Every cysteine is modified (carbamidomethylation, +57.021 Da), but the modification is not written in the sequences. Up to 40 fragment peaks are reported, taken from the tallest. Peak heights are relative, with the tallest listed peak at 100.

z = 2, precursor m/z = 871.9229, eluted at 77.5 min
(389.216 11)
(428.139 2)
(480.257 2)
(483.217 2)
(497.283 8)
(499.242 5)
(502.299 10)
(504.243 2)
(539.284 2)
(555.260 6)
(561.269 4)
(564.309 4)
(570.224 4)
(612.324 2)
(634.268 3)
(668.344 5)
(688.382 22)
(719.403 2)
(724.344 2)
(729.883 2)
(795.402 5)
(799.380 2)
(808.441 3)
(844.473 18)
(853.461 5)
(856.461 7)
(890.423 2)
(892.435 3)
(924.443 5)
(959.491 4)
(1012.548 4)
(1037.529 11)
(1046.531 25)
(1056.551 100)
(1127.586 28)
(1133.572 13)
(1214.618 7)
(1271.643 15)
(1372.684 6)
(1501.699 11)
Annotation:
389.22  y4
502.30  y5
688.38  y6
844.47  y8
959.49  y9
480.26  y9(2+)
1056.55  y10
1127.59  y11
1214.62  y12
1271.64  y13
1501.70  y15
555.26  int(PN(+0.98)GVW)
668.34  int(PN(+0.98)GVWI)
Proposed peptide: AAVDDGSAPN(+0.98)GVWIGGQK
Est. probability: 99%
Modified residues: deamidation on N10
Formula: C75H115N21O27
Bond coverage: 10 of 17
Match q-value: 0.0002
Stretches of unproven order: A1-V3, G11-V12, G15-K18

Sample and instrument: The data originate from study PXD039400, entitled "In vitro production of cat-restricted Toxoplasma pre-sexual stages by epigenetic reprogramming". The study covers Homo sapiens and Toxoplasma gondii RH. Sample conditions: strain: RH AP2XII-1 mAID / AP2XI-2 mAID; material: infected human foreskin fibroblast cells; genotype: AP2XII-1 and AP2XI-2 conditional double knockdown (auxin-inducible degron); treatment: indole-3-acetic acid (AP2 depletion); time: 48 h; medium: DMEM with 10% fetal bovine serum. Digestion was done with trypsin. Instrument: Q Exactive HF.